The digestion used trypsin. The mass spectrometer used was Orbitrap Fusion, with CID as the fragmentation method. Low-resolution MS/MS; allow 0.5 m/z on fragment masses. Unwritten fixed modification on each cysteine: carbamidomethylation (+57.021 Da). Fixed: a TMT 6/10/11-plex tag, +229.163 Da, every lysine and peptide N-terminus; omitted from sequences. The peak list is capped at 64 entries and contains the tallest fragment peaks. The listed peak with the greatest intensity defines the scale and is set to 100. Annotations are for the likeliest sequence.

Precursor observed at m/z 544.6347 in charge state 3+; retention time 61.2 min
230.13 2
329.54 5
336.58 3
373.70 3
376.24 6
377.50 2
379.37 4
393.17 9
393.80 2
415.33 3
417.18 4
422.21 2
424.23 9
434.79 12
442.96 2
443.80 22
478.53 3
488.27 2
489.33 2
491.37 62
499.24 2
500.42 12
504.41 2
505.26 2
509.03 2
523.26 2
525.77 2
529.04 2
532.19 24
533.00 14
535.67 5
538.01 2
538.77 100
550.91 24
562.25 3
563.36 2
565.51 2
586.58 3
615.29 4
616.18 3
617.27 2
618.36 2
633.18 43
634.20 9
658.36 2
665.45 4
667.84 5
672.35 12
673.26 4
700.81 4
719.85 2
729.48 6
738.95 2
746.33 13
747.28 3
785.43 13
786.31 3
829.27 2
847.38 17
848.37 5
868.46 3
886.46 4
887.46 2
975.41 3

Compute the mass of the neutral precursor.
1630.882 Da [(m/z − 1.00728) × 3].

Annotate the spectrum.
y3 +NQR 417.18
y4 +D 532.19
y5 +T 633.18
y6 +L 746.33
y6 2+ 373.70
y7 +T 847.38
y7 2+ 424.23
b5 672.35
b6 +I 785.43
b6 2+ 393.17
b7 +T 886.46
b7 2+ 443.80
b9 2+ +LT 550.91
b11 2+ +DN 665.45
b7-H2O 868.46
b7-H2O 2+ 434.79
b8-H2O 2+ 491.37
b8 2+ or y9-H2O 2+ 500.42
prec-H2O 3+ 538.77
y5 isotope 634.20
b5 isotope 673.26
y6 isotope 747.28
b6 isotope 786.31
y7 isotope 848.37
b7 isotope 887.46

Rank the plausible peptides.
VSAQGITLTDNQR
How sure: 99%
Other contenders: none

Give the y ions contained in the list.
y3, y4, y5, y6 and y7.

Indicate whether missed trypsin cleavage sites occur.
The peptide contains none.

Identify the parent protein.
Tensin-1 (TNS1, Q9HBL0), residues 1745 to 1757; number of other genes with the same peptide: 2.